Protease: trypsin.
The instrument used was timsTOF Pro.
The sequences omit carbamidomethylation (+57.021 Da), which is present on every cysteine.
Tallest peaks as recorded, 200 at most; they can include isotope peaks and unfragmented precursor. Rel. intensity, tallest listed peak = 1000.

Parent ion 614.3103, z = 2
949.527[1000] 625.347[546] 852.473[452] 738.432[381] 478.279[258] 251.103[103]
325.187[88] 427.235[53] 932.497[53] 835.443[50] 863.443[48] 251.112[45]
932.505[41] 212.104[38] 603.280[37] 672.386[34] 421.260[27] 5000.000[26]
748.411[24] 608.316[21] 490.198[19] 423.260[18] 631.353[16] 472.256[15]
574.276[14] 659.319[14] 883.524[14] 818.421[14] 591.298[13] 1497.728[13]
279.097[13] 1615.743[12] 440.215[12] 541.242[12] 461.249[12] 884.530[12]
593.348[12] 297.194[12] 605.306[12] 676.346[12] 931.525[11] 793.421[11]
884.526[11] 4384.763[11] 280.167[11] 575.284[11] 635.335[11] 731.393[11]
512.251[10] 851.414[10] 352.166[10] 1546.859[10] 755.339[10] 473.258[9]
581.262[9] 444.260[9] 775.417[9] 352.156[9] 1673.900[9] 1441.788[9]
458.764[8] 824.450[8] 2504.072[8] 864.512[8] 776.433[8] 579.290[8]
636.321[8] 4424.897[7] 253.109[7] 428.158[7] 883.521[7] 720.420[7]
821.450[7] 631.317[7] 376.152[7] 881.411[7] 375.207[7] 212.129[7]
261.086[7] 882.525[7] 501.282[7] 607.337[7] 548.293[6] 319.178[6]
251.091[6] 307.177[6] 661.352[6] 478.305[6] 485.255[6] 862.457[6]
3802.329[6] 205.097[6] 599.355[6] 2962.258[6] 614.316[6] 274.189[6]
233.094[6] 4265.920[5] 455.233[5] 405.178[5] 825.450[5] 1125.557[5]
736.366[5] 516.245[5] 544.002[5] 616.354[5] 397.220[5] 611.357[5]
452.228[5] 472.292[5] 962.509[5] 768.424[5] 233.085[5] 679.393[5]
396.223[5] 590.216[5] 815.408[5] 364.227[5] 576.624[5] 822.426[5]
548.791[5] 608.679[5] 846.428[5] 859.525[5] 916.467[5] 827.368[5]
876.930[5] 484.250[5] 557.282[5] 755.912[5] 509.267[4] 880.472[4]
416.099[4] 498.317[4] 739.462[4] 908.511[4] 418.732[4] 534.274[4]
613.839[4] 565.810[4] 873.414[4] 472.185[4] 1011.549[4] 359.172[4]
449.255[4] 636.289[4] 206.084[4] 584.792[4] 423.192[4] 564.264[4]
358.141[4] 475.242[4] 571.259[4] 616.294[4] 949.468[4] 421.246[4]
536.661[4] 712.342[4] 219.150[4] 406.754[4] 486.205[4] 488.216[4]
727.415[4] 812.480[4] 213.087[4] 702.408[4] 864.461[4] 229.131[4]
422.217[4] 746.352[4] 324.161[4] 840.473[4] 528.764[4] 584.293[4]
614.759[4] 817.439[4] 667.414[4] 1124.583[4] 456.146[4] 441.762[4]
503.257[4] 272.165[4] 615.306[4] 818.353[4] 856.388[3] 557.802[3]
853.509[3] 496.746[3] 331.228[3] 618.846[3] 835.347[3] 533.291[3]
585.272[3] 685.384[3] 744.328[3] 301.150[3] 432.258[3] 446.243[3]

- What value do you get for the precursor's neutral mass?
  The neutral mass is 1226.606 Da, from (m/z − 1.00728) × 2.

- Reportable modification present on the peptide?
  Nope.

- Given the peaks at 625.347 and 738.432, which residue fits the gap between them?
  The distance between the peaks is 113.085, which fits the residue mass of leucine or isoleucine (L/I), 113.084.

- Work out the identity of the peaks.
  274.189 [y2 +VR] | 421.260 [y3 +F] | 478.279 [y4 +G] | 625.347 [y5 +F] | 738.432 [y6 +L] | 852.473 [y7 +N] | 949.527 [y8 +P] | 279.097 [b2 +DY] | 376.152 [b3 +P] | 490.198 [b4 +N] | 603.280 [b5 +L] | 461.249 [y4-NH3] | 608.316 [y5-NH3] | 835.443 [y7-NH3] | 932.497 [y8-NH3] | 261.086 [b2-H2O] | 358.141 [b3-H2O] | 472.185 [b4-H2O] | 585.272 [b5-H2O] | 251.103 [a2] | 575.284 [a5] | 605.306 [precursor-H2O²⁺] | 614.316 [precursor²⁺] | 205.097 [FG internal] | 212.104 [PN internal] | 325.187 [PNL internal] | 352.166 [FGF internal] | 472.256 [PNLF internal] | 676.346 [PNLFGF internal] | 473.258 [PNLF internal isotope]

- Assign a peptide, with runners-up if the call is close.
  DYPNLFGFVR (confidence 99%)

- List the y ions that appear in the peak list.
  y2, y3, y4, y5, y6, y7 and y8.

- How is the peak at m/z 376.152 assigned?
  m/z: 376.152 | Ion: b3 | Description: the first 3 residues (DYP), charge 1+

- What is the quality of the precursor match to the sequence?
  The m/z should be 614.3115 in theory, so the error is -1.9 ppm.